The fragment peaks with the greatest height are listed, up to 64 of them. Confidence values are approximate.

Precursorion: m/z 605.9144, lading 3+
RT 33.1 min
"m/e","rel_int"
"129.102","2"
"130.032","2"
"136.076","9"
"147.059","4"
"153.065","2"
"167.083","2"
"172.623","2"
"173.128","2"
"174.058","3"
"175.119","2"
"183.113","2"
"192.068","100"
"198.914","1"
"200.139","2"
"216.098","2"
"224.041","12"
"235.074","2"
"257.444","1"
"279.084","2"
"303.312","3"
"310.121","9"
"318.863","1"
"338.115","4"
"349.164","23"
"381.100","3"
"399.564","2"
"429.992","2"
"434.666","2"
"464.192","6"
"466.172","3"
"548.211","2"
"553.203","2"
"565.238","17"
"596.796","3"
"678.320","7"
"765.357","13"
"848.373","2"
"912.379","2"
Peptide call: C(+71.04)YQSYSTM(+15.99)SITDC(+71.04)R
Confidence in the match: 0.99
Formula: C73H114N20O28S3; Calculated mass: 1814.7274 Da; Cleavages seen: 10 of 13; Species: Bos taurus; Cleavage: one end was not made by the enzyme
Fragment matches: y1 +R at 175.119 | y2 +C(+71.04) at 349.164 | y3 +D at 464.192 | y4 +T at 565.238 | y5 +I at 678.320 | y6 +S at 765.357 | y7 +M(+15.99) at 912.379 | b2 +C(+71.04)Y at 338.115 | b3 +Q at 466.172 | b4 +S at 553.203 | y4-17 at 548.211 | a1 at 147.059 | a2 at 310.121 | imm(Y) at 136.076

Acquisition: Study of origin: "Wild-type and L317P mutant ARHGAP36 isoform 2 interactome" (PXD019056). The sample was obtained from Mus musculus. The study asks which proteins preferentially bind active ARHGAP36 isoform 2, a Gli-activating GAP-like protein. NIH-3T3 fibroblasts were retrovirally transduced with LAP-tagged wild-type or inactive L317P mutant ARHGAP36, and interactors were isolated by tandem affinity purification and compared by spectral counting. Experimental condition: strain: NIH-3T3; material: fibroblast cells; treatment: retroviral transduction of ARHGAP36-LAP; time: 24 hours after transduction; medium: DMEM with 10% calf serum; extract: LAP tandem affinity purification (anti-GFP and S-protein beads), on-bead digest. The peptides result from digestion with trypsin.